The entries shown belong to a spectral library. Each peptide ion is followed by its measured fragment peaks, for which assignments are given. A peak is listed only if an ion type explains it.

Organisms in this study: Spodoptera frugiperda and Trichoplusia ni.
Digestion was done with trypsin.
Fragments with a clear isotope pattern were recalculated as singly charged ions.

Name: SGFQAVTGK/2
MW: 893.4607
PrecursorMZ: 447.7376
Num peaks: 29
120.081 999 Imm-F
129.102 88 y1-H2O+
130.087 28 y1-NH3+
145.061 138 b2+
147.113 107 y1+
177.103 147 internal GF-CO
186.124 47 y2-H2O+
200.103 43 internal QA
204.135 258 y2+
205.098 50 internal GF
274.119 44 b3-H2O+
276.135 185 internal FQ
287.172 40 y3-H2O+
292.130 105 b3+
299.172 50 internal QAV
305.182 687 y3+
333.155 35 internal GFQ
347.171 71 internal FQA
400.219 28 internal QAVT
404.193 34 internal GFQA
404.250 267 y4+
475.288 813 y5+
491.225 47 b5+
585.335 220 y6-H2O+
586.321 563 y6-NH3+
603.347 559 y6+
733.388 89 y7-NH3+
750.415 297 y7+
807.437 159 y8+
Posterior probability: 99%

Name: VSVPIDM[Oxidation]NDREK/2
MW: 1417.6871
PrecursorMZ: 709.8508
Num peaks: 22
159.112 19 a2+
169.097 14 b2-H2O+
183.149 71 internal PI-CO
187.108 71 b2+
211.144 31 internal PI
268.166 62 b3-H2O+
326.172 26 internal PID
432.255 34 y3+
661.325 21 y5+
677.849 24 precursor-CH4SO++
744.363 39 y6-CH4SO+
808.361 44 y6+
859.392 81 y7-CH4SO+
923.391 138 y7+
972.467 13 y8-CH4SO+
1036.467 63 y8+
1069.528 471 y9-CH4SO+
1115.512 86 y9-H2O+
1133.526 999 y9+
1168.592 38 y10-CH4SO+
1232.591 55 y10+
1418.700 143 precursor+
Posterior probability: 99%

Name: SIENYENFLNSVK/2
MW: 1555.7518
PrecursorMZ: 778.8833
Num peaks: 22
120.081 40 Imm-F
129.103 54 y1-H2O+
130.086 42 y1-NH3+
136.076 333 Imm-Y
147.113 155 y1+
173.129 999 a2+
201.124 346 b2+
226.084 58 internal EN-H2O
244.093 101 internal EN
246.180 40 y2+
330.166 52 b3+
333.215 55 y3+
407.155 40 internal ENY
447.258 217 y4+
560.341 179 y5+
707.414 114 y6+
821.451 369 y7+
933.483 43 y8-NH3+
950.499 536 y8+
1113.558 286 y9+
1227.599 351 y10+
1356.651 329 y11+
Posterior probability: 99%

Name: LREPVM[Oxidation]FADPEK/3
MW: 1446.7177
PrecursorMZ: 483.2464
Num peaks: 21
120.081 489 Imm-F
129.102 93 y1-H2O+
130.086 31 y1-NH3+
147.113 149 y1+
227.103 141 internal EP
248.648 137 b4++
276.155 43 y2+
334.142 49 internal FAD
355.200 40 y3-H2O+
371.700 129 b6++
373.208 920 y3+
488.237 116 y4+
496.288 399 b4+
559.272 165 y5+
567.363 638 a5+
595.357 999 b5+
706.343 620 y6+
742.392 204 b6+
789.380 166 y7-CH4SO+
853.375 141 y7+
1011.526 341 b9-CH4SO+
Posterior probability: 99%